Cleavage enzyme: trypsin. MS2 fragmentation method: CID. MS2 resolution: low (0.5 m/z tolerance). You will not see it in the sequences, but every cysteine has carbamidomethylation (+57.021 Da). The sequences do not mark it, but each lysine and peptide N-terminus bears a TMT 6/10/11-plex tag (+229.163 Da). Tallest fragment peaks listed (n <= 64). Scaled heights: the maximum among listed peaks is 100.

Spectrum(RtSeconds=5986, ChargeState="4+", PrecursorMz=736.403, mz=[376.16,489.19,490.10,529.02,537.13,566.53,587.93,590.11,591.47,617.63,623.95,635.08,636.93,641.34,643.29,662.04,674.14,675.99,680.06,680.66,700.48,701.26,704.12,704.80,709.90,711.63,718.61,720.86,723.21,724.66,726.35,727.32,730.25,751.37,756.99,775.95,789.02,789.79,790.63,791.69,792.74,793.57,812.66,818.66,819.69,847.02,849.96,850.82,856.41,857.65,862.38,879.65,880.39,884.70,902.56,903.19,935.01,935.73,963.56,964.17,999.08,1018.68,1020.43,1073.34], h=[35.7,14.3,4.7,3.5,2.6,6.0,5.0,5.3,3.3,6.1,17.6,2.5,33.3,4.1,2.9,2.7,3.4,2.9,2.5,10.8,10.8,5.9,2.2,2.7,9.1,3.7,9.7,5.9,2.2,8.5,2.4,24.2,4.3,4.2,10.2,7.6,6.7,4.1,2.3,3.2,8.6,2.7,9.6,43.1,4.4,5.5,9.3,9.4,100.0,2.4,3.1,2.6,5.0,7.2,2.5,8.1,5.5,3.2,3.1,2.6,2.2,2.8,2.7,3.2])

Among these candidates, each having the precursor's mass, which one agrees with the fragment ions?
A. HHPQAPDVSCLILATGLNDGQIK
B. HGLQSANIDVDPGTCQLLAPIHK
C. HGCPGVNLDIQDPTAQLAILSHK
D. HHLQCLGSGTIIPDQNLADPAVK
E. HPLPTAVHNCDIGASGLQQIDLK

A: HHPQAPDVSCLILATGLNDGQIK.

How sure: 99%
Matched peaks:
376.16,y1
489.19,y2
490.10,y2 M+1
680.66,b17+++
718.61,b18+++
727.32,b11-H2O++ or y12-H2O++
756.99,b19+++
792.74,b12++ or y13++
818.66,b21+++
856.41,b22+++
903.19,y6
1020.43,b17++
1073.34,y8